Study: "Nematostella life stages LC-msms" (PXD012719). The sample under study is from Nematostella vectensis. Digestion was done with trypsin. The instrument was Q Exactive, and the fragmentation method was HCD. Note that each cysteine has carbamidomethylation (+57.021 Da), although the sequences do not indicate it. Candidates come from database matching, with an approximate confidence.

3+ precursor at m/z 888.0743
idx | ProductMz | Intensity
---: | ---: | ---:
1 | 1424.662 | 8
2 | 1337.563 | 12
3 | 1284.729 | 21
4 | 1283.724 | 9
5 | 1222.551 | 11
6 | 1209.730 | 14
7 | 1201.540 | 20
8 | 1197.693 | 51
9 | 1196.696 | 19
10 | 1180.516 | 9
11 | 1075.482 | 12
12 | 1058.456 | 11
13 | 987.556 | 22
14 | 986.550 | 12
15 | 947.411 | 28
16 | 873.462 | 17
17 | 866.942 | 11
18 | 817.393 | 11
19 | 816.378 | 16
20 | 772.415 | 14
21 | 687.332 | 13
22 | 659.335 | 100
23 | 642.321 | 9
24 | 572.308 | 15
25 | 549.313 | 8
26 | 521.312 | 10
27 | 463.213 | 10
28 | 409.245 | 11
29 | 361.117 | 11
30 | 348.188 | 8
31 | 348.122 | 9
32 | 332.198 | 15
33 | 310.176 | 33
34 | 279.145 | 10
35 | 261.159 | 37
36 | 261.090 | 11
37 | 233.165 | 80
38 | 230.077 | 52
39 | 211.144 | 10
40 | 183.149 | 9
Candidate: FLAAGVHLGANNCDFQMEDYVYK - 99%
Modifications: only the fixed ones
Precursor mass error: +0.7 ppm
Matched intensity: 40%
Precursor neutral mass: 2661.201 Da
Order taken from the database: F1-L2, A4-C13, Y22-K23
Peak assignments: a(2) = 233.165, b(2) = 261.159, y(2) = 310.176, b(3) = 332.198, y(3) = 409.245, y(4) = 572.308, y(5) = 687.332, y(6) = 816.378, y(7) = 947.411, y(8)-NH3 = 1058.456, y(8) = 1075.482, y(21)++ = 1201.540, y(9) = 1222.551, y(10) = 1337.563